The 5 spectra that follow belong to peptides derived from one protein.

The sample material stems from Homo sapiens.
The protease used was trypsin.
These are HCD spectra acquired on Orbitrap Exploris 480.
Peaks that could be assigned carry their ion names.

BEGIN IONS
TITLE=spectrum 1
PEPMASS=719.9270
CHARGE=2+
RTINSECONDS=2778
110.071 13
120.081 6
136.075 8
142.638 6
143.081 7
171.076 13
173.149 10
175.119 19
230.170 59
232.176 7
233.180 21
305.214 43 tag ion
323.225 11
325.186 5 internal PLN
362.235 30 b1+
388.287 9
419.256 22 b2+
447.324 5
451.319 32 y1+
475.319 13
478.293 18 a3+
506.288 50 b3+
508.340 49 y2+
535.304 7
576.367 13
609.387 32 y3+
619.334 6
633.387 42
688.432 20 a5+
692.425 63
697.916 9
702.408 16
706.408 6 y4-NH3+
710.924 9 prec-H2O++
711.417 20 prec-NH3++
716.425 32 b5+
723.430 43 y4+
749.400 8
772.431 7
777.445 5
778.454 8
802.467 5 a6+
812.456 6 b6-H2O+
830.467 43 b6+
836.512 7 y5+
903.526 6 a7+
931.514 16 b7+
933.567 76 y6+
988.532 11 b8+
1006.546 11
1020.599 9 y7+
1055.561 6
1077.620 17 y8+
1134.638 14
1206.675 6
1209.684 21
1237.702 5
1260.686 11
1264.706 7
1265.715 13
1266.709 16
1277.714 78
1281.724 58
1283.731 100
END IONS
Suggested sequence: [TMTpro]-GGSPLNTGK[TMTpro]
Match confidence: very strong

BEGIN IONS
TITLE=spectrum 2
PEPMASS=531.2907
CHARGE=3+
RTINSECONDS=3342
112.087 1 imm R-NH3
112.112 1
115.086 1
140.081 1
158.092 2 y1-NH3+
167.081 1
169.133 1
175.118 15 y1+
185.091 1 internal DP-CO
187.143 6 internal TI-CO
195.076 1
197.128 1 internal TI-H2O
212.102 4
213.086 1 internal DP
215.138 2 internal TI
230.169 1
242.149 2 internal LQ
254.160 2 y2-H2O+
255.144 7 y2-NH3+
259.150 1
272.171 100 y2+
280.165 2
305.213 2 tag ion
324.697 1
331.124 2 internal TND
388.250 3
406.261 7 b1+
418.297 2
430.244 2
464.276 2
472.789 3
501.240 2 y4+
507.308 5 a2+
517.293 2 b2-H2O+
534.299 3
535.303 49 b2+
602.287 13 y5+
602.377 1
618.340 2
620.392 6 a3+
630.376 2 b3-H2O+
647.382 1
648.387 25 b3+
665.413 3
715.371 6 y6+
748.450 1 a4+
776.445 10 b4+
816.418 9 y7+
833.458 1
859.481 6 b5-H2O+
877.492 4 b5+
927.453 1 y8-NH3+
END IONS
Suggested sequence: [TMTpro]-TELQTITNDPR
Match confidence: very strong

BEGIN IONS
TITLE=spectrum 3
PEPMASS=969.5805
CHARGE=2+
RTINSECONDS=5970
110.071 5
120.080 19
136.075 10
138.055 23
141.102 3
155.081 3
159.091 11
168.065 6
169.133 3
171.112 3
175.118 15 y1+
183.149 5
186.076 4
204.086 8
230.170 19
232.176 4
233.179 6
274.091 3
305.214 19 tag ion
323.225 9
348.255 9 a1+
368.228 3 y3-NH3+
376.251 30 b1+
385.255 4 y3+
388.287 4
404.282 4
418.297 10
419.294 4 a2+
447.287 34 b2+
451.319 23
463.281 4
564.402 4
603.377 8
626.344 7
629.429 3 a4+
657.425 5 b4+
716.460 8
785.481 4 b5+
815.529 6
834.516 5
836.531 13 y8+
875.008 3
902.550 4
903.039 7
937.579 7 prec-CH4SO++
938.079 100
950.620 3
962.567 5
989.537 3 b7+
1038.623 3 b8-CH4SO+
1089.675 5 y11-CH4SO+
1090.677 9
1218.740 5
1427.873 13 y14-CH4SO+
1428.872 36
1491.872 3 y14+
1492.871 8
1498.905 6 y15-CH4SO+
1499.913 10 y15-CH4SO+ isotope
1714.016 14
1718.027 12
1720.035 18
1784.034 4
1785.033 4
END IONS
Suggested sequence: [TMTpro]-AAPLQGM[Oxidation]LPGLLAPLR
Match confidence: very strong

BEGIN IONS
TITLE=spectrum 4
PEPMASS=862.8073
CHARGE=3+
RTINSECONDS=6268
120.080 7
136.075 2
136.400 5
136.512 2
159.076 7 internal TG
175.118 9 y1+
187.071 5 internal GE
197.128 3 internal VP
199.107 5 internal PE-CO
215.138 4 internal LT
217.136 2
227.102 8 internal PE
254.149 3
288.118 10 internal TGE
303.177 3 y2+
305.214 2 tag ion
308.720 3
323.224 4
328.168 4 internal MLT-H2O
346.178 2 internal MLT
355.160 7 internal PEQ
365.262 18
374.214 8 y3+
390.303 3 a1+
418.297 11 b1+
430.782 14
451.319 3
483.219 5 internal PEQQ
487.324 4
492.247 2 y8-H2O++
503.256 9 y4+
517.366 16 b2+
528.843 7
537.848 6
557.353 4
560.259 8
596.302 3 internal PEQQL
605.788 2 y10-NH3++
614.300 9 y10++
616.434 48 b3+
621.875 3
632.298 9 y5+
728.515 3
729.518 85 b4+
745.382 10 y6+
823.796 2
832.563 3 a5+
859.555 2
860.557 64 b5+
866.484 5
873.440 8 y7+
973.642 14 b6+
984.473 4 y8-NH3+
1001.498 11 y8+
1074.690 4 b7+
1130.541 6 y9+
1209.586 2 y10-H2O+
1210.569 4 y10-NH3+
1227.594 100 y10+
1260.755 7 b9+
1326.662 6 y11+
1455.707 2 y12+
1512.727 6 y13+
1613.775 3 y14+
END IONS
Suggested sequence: [TMTpro]-IVVLMLTGEVPEQQLEEAQR
Match confidence: very strong

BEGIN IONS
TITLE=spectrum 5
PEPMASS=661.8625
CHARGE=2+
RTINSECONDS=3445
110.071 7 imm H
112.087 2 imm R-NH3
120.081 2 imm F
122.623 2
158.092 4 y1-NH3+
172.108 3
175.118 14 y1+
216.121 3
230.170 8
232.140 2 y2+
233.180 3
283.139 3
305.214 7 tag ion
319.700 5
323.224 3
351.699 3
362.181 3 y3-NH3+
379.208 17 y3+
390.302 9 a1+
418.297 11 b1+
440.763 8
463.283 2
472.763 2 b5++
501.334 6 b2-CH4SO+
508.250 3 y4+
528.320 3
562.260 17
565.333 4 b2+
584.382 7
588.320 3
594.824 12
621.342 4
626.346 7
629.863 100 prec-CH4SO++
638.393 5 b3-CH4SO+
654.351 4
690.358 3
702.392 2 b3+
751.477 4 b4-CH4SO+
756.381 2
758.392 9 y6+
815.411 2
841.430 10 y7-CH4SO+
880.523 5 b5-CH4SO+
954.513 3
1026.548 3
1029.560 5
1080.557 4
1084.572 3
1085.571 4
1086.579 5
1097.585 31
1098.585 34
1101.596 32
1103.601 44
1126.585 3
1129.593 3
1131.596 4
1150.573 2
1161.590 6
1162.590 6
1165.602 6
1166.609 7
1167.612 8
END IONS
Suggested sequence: [TMTpro]-LM[Oxidation]HLEFGR
Match confidence: very strong

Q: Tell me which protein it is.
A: Collagen alpha-3(VI) chain (COL6A3, P12111).